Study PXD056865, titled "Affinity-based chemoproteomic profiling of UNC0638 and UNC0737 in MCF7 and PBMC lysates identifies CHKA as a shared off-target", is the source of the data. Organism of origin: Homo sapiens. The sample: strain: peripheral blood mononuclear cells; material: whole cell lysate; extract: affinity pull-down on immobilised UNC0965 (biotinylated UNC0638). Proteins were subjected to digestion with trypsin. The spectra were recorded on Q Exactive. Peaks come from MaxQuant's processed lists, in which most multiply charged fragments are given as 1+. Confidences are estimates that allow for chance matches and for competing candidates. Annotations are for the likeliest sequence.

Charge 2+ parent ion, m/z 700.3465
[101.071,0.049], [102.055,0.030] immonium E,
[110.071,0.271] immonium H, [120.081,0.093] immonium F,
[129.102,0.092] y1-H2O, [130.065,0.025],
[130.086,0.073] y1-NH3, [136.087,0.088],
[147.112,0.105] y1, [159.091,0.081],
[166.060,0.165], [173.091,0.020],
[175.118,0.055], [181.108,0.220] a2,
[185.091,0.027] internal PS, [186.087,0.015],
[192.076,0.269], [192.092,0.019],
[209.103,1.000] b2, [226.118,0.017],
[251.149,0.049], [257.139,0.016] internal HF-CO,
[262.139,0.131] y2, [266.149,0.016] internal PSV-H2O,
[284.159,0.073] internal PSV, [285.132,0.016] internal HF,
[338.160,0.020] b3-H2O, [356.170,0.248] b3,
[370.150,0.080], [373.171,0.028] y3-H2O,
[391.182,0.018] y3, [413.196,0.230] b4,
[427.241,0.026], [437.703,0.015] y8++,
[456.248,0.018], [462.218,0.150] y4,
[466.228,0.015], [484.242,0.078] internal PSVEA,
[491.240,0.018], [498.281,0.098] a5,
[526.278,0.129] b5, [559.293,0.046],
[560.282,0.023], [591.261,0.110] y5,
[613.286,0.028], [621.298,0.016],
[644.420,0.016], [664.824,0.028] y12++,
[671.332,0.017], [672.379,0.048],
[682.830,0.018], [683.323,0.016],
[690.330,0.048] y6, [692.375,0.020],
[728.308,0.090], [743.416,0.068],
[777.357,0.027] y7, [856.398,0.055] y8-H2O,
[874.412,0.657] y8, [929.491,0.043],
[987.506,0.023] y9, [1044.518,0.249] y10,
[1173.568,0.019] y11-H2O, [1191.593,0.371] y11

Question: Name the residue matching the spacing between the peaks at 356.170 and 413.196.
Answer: Subtraction gives 57.026, which matches the residue mass of glycine (G) (57.021).

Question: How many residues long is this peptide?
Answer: 13 residues.

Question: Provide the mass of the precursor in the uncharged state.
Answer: 1398.678 Da, from (m/z − 1.00728) × 2.

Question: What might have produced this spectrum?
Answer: AHFGLPSVEAEDK, probability 99%

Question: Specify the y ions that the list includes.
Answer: y1, y2, y3, y4, y5, y6, y7, y8, y9, y10, y11 and y12.

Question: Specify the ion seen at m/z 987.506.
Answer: The ion at m/z 987.506 is y9, corresponding to the last 9 residues (LPSVEAEDK), charge 1+.

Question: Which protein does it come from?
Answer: AP-1 complex subunit mu-1 (AP1M1, Q9BXS5), residues 358 to 370.